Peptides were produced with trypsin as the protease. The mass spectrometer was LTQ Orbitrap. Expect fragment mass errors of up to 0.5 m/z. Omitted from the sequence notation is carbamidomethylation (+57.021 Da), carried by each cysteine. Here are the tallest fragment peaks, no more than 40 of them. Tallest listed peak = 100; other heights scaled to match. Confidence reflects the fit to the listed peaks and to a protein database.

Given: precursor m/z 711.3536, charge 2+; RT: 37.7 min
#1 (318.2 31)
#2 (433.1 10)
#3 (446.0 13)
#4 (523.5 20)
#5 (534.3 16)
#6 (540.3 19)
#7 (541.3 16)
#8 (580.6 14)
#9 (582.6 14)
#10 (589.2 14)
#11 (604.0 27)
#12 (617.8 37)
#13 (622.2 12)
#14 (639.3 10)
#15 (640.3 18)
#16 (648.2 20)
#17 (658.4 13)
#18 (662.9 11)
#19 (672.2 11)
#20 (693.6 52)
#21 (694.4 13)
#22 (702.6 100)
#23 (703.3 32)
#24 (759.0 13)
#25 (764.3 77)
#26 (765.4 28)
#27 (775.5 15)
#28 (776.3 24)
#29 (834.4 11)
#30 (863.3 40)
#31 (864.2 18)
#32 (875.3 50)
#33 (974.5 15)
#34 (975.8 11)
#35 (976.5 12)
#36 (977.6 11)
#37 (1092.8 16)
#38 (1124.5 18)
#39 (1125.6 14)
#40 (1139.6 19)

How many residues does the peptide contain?
It has 13 residues.

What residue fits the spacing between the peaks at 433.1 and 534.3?
Difference 101.2, in line with threonine (T) (residue mass 101.0).

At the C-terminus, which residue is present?
Arginine, i.e. R.

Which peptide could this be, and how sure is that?
TSAADLVTETDHR[Label:13C(6)], 99%

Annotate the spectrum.
702.6 precursor-H2O++; 764.3 y6; 863.3 y7; 318.2 y2; 765.4 y6 iso1; 640.3 b7-H2O; 864.2 y7 iso1; 534.3 y4; 658.4 b7; 446.0 b5; 976.5 y8; 433.1 y3

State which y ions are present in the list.
y2, y3, y4, y6, y7 and y8.

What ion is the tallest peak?
Ion precursor-H2O++ is the peak at m/z 702.6: the whole peptide after loss of water.

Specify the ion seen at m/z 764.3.
The ion y6 gives the peak at m/z 764.3; it corresponds to the last 6 residues (TETDHR), charge 1+.